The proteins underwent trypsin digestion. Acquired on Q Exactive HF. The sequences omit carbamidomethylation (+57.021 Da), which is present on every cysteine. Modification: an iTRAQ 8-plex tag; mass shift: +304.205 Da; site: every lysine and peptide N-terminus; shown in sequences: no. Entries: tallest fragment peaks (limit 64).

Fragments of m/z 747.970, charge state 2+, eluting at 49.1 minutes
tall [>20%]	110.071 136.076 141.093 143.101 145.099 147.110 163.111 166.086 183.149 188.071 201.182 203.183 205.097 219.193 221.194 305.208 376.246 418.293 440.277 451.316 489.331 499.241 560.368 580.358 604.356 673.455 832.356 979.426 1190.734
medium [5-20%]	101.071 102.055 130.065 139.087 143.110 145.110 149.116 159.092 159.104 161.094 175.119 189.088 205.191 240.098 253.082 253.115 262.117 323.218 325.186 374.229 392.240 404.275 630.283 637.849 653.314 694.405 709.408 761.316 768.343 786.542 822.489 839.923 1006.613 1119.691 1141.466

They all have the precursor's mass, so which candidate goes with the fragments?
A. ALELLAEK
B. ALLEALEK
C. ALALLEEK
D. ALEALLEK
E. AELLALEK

ALALLEEK, choice C. The counts of b and y ions that match are 6 for A, 6 for B, 11 for C, 6 for D and 4 for E.

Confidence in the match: confident, 99%
What each peak is:
102.055 imm E
376.246 b1
451.316 y1
489.331 b2
560.368 b3
580.358 y2
673.455 b4
709.408 y3
786.542 b5
822.489 y4
1006.613 y6
1119.691 y7